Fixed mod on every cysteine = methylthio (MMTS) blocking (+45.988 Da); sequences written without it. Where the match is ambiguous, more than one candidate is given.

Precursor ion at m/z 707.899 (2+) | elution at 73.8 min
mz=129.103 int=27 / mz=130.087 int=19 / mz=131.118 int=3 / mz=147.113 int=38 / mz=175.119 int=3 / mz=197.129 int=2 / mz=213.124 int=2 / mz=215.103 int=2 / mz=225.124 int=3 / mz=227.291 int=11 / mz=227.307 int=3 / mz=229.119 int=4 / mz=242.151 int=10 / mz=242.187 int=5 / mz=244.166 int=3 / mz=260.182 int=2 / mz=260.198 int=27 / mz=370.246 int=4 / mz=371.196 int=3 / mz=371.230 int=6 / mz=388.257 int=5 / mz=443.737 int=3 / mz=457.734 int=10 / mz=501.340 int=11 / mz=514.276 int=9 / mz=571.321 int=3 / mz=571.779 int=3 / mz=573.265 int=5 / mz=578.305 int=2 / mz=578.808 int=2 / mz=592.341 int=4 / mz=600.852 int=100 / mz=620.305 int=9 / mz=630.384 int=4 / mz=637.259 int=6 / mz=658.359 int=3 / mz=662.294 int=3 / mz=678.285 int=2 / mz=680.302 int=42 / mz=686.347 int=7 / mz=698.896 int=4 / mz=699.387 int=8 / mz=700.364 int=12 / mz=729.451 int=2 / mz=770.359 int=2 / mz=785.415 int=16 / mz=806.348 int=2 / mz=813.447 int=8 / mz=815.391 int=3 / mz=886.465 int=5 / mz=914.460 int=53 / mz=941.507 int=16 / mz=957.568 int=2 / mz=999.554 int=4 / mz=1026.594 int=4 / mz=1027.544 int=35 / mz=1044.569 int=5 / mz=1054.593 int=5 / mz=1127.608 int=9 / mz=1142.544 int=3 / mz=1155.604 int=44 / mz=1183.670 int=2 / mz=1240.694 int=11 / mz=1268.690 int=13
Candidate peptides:
1) VDSRDIVELQLK, very strong
Molecular formula: C61H107N17O21 | Matched intensity: 76% | Order not shown by the fragments: S3-R4
Fragment annotation:
  129.103 y1-H2O
  130.087 y1-NH3
  147.113 y1
  215.103 b2
  229.119 int. DI
  242.151 int. LQ
  242.187 y2-H2O
  260.198 y2
  370.246 y3-H2O
  371.196 int. ELQ
  371.230 y3-NH3
  388.257 y3
  457.734 b8^2
  501.340 y4
  514.276 b9^2
  573.265 b5
  578.305 b10^2
  578.808 b10^2 13C
  592.341 y10-NH3^2
  600.852 y10^2
  630.384 y5
  658.359 y11^2
  686.347 b6
  698.896 parent-H2O^2
  699.387 parent-NH3^2
  729.451 y6
  785.415 b7
  886.465 a8
  914.460 b8
  957.568 y8
  999.554 a9
  1027.544 b9
  1127.608 a10
  1155.604 b10
  1183.670 y10-NH3
  1240.694 a11
  1268.690 b11

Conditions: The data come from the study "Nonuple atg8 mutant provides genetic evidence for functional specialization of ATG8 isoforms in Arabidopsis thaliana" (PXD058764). Organism(s): Arabidopsis thaliana. The sample: strain: Col-0; material: seedlings, 7-day-old; extract: streptavidin pull-down of biotinylated proteins, on-bead trypsin digest. Digestion enzyme: trypsin. Instrument: Orbitrap Exploris 480, HCD.